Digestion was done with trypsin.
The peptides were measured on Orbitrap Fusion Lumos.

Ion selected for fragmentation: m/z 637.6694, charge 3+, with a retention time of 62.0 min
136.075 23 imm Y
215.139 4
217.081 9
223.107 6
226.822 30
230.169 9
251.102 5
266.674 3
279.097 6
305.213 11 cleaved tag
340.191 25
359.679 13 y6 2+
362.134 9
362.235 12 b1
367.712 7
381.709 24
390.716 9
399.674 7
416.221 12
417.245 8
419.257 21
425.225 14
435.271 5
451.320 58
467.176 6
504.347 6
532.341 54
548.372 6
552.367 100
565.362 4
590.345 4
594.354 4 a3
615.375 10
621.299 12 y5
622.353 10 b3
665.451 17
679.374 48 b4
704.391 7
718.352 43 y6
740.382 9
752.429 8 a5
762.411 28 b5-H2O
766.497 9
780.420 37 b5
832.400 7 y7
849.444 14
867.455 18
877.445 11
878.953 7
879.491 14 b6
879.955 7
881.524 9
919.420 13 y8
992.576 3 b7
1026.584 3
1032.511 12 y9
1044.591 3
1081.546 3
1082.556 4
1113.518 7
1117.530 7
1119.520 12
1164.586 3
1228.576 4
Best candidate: [TMTpro]-GPYGTVLSNPPYGER
Match confidence: 65%
Close rivals: [TMTpro]-GPYGTVISNPPYGER, 35%
Measured neutral mass: 1909.986 Da
Likely co-fragmented peptide: [TMTpro]-NLM[Oxidation]TSYDTLTK[TMTpro] [z=3] - y1 451.320, b2 532.341, y2 552.367, y3 665.451, y4 766.497, b5 867.455, y5 881.524, y6 1044.591